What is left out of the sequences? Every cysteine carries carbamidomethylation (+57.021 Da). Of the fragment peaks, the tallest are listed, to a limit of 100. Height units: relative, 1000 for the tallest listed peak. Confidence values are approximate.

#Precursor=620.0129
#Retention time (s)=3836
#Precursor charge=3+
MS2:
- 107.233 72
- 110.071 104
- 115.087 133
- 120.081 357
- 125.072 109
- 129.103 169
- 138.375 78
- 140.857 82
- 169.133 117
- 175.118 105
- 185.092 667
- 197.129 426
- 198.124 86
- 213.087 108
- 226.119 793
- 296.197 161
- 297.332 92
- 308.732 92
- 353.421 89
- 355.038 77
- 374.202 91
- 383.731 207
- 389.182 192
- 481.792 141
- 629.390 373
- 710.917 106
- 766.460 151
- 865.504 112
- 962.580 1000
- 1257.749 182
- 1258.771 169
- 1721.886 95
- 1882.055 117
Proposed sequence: DPPQYPVVPVHLDRII
Chance of being right: 90%
Competing matches: n/a
Mods: none
Formula: C87H136N22O23
Bonds covered: 6 of 15
Protein match: Non-secretory ribonuclease (RNASE2, P10153)
Taxon: Homo sapiens
Neutral mass: 1857.017 Da
Order not fixed by the main ion series: D1-P2, P3-Q4, P6-V8, P9-V10, L12-I16
Explained peaks: y8 at 962.58, internal-PQ at 226.12, a2 at 185.09, internal-PV at 197.13, y5 at 629.39, y6++ at 383.73, internal-PQY at 389.18, y11 at 1257.75, internal-PVV at 296.20, y6 at 766.46, y8++ at 481.79, internal-PV-CO at 169.13, b2 at 213.09, y12++ at 710.92, imm. H at 110.07, internal-PQ-CO at 198.12

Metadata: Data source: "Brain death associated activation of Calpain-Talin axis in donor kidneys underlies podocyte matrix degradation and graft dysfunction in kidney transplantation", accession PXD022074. This one is from Homo sapiens. Sample details: run type: fraction series; material: kidney cortex biopsy, pooled; fraction: gel slice 22. The enzyme used for digestion was trypsin. Instrument of acquisition: Q Exactive HF.